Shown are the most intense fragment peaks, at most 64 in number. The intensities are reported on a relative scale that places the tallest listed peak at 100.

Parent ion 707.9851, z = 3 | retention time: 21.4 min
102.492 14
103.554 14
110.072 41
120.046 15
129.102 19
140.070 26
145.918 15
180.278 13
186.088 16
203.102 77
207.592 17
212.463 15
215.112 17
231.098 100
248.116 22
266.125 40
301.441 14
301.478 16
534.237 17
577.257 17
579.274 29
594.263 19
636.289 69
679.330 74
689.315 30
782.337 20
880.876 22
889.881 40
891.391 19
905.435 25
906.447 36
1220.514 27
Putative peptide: TEISQSGQAAEEGKEDGEEK
Est. probability: 90%
Competing matches: none
Chemical formula: C84H136N24O40; Mass error: -0.5 ppm; Bond coverage: 7 of 19; Order not shown by the fragments: T1-E2, S4-Q5, S6-A9, A10-E12, G13-E15, D16-G17, E18-K20
Peak labels:
102.492 14 ?
103.554 14 ?
110.072 41 ?
120.046 15 ?
129.102 19 y1-H2O
140.070 26 ?
145.918 15 ?
180.278 13 ?
186.088 16 ?
203.102 77 y3 2+
207.592 17 ?
212.463 15 ?
215.112 17 ?
231.098 100 b2
248.116 22 ?
266.125 40 ?
301.441 14 ?
301.478 16 ?
534.237 17 ?
577.257 17 y5
579.274 29 ?
594.263 19 ?
636.289 69 ?
679.330 74 ?
689.315 30 ?
782.337 20 y15 2+
880.876 22 y17-H2O 2+
889.881 40 y17 2+
891.391 19 y8
905.435 25 ?
906.447 36 ?
1220.514 27 y11

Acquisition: Taxon: Sus scrofa domesticus. The peptides come from proteins digested with trypsin. The fragmentation method was HCD, and the measurements were made on Q Exactive HF.